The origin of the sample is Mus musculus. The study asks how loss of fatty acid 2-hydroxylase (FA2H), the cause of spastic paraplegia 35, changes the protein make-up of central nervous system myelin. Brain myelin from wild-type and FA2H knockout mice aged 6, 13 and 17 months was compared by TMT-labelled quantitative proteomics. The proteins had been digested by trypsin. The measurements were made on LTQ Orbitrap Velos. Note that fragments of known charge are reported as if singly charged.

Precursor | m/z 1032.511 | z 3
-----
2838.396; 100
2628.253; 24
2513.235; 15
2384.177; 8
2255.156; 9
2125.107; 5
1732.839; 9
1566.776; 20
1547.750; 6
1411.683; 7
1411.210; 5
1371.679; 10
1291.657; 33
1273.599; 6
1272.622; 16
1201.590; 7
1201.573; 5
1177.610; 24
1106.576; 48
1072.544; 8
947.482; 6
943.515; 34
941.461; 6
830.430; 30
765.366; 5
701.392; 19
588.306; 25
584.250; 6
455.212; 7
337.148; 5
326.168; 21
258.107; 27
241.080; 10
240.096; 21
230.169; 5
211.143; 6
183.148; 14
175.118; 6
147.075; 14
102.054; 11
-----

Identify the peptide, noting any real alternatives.
EQPLDEEMK(tmt)EAFQNAYLELGGLGER
How sure: 0.99

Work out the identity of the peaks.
{"102.05": "a1+", "175.12": "y1+", "183.15": "internal PL-CO", "211.14": "internal PL", "230.17": "intact tag", "240.10": "b2-H2O+", "241.08": "b2-NH3+", "258.11": "b2+", "326.17": "internal PLD", "337.15": "b3-H2O+", "455.21": "internal PLDE", "584.25": "internal PLDEE", "588.31": "y6+", "701.39": "y7+", "765.37": "b11++", "830.43": "y8+", "943.52": "y9+", "1106.58": "y10+", "1177.61": "y11+", "1291.66": "y12+", "1566.78": "y14+", "2255.16": "y18+", "2384.18": "y19+", "2513.24": "y20+", "2628.25": "y21+", "2838.40": "y23+"}

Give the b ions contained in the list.
b2 and b11.